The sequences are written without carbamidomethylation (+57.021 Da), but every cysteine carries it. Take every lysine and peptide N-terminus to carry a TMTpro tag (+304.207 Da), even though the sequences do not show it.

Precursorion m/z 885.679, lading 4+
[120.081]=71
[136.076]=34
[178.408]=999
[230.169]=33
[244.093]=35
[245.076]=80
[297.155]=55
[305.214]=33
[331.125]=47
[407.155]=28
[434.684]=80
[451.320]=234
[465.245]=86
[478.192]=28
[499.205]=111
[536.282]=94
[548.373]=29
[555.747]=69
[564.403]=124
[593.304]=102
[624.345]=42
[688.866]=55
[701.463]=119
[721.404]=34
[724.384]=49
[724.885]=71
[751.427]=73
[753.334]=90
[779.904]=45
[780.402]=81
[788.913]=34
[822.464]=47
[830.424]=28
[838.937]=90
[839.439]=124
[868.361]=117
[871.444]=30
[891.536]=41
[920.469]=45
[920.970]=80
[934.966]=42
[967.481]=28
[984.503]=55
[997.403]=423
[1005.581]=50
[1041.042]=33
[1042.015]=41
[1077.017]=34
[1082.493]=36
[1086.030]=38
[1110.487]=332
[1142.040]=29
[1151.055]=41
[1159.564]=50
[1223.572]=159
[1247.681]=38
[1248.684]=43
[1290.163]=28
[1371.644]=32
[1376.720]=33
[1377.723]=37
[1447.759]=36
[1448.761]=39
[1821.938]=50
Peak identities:
| m/z | ion |
|---|---|
| 451.320 | y1+ |
| 564.403 | y2+ |
| 701.463 | y3+ |
| 891.536 | y4+ |
| 1005.581 | y5+ |
| 1247.681 | y7+ |
| 624.345 | y7++ |
| 1376.720 | y8+ |
| 688.866 | y8++ |
| 1447.759 | y9+ |
| 724.384 | y9++ |
| 838.937 | y11++ |
| 920.469 | y12++ |
| 1042.015 | y14++ |
| 465.245 | b1+ |
| 536.282 | b2+ |
| 593.304 | b3+ |
| 753.334 | b4+ |
| 868.361 | b5+ |
| 997.403 | b6+ |
| 1110.487 | b7+ |
| 1223.572 | b8+ |
| 779.904 | y10-NH3++ |
| 830.424 | y11-NH3++ |
| 1077.017 | y15-NH3++ |
| 1082.493 | a7+ |
| 244.093 | int NE |
| 245.076 | int DE |
| 331.125 | int SNE |
| 407.155 | int NEY |
| 478.192 | int FSNE |
| 120.081 | imm. F |
| 136.076 | imm. Y |
| 305.214 | cleaved tag |
| 724.885 | y9++ isotope |
| 780.402 | y10-NH3++ isotope |
| 839.439 | y11++ isotope |
| 920.970 | y12++ isotope |
| 1248.684 | y7+ isotope |
| 1377.723 | y8+ isotope |
| 1448.761 | y9+ isotope |
Putative peptide: CAGCDELIFSNEYTQAENQNW[Trp->Kynurenin]HLK
Conf.: 90%
PTMs: oxidation to kynurenine on W21 | Theoretical neutral mass: 3538.6742 Da | Intensity explained: 63% | Bond coverage: 19 of 23 | Species: Homo sapiens | Neutral mass: 3538.687 Da | Order not fixed by the main ion series: F9-S10, N11-E12, T14-Q15, N18-Q19

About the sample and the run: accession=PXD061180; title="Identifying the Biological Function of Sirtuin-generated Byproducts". The sample was obtained from Homo sapiens. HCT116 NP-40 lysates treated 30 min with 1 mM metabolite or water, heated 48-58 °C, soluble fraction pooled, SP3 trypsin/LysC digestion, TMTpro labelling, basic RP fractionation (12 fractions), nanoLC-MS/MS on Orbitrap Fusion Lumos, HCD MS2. Recorded for this sample: strain: HCT116; material: cell lysate; extract: soluble fraction after 48-58 °C heat gradient; multiplexed treatments: water control, O-acetyl-ADP-ribose, ADP-ribose, nicotinamide, NAD, AMP (1 mM each). The peptides come from proteins digested with trypsin. Fragment spectra were generated by HCD and measured on Orbitrap Fusion Lumos.